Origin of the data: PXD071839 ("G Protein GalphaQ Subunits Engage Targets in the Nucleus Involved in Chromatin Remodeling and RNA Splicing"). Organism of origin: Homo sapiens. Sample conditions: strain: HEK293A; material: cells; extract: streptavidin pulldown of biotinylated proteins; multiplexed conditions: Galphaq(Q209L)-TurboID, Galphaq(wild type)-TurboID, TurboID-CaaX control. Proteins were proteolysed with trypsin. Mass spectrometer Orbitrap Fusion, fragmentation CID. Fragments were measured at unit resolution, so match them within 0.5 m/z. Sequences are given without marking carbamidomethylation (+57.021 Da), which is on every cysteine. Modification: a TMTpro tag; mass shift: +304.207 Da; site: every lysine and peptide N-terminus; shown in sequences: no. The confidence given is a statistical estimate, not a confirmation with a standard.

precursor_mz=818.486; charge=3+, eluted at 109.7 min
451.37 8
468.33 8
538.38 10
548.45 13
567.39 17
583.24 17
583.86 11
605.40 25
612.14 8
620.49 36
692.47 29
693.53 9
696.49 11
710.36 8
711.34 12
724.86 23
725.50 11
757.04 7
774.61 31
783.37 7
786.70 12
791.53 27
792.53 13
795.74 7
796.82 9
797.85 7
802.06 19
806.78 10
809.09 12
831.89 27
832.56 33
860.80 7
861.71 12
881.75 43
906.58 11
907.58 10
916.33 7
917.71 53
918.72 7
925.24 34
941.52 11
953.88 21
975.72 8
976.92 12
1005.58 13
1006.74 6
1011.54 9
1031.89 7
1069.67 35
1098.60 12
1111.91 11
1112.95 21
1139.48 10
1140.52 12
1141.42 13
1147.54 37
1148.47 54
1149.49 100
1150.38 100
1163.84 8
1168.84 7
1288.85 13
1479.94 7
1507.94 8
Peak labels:
  451.37 y1 +K
  548.45 y2 +P
  605.40 y3 +G
  692.47 y4 +S
  791.53 y5 +V
  906.58 y6 +D
  1005.58 y7 +V
  1288.85 y10 +GPE
  917.71 y12 2+ +IK
  1031.89 y14 2+ +LD
  620.49 b3 +SLD
  724.86 b8 2+
  774.61 b9 2+ +V
  831.89 b10 2+ +D
  881.75 b11 2+ +V
  925.24 b12 2+ +S
  953.88 b13 2+ +G
  612.14 b6 2+ or y12 3+
  693.53 y4 iso1
  792.53 y5 iso1
  1006.74 y7 iso1
Peptide matches:
#1 SLDIKGPEVDVSGPK (prob. 0.99)
PTMs: only the fixed ones | Monoisotopic mass: 2452.4359 Da | Share of listed intensity explained: 38% | Cleavages seen: 10 of 14 | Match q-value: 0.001 | Species: Homo sapiens | Neutral mass: 2452.436 Da